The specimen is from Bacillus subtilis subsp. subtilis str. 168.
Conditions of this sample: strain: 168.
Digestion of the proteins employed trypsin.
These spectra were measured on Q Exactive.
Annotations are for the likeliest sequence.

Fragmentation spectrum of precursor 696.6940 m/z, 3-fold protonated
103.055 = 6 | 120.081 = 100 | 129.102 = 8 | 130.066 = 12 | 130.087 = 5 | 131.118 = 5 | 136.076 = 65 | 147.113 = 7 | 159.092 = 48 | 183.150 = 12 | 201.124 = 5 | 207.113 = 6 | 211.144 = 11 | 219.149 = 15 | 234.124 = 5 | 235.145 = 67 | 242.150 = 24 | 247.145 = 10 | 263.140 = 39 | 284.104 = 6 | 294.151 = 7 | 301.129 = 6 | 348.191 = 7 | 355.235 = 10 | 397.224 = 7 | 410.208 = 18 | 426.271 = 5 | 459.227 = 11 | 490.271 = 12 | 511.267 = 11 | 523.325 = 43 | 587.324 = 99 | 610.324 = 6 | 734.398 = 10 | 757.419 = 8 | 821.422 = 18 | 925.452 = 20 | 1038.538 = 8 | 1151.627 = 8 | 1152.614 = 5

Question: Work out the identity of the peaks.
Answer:
  147.113 y1+
  294.151 y2+
  490.271 y4+
  587.324 y5+
  734.398 y6+
  821.422 y7+
  263.140 b2+
  410.208 b3+
  610.324 b5+
  129.102 y1-H2O+
  130.087 y1-NH3+
  426.271 y4-CH4SO+
  523.325 y5-CH4SO+
  235.145 a2+
  183.150 internal-PL-CO
  201.124 internal-VT
  211.144 internal-PL
  219.149 internal-VF-CO
  247.145 internal-VF
  301.129 internal-WN
  348.191 internal-FVT
  397.224 internal-PLW
  511.267 internal-PLWN
  120.081 Imm-F
  136.076 Imm-Y
  159.092 Imm-W

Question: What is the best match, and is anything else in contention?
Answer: YVFVTPLWNFSFPPVM[Oxidation]K
Estimated confidence: 99%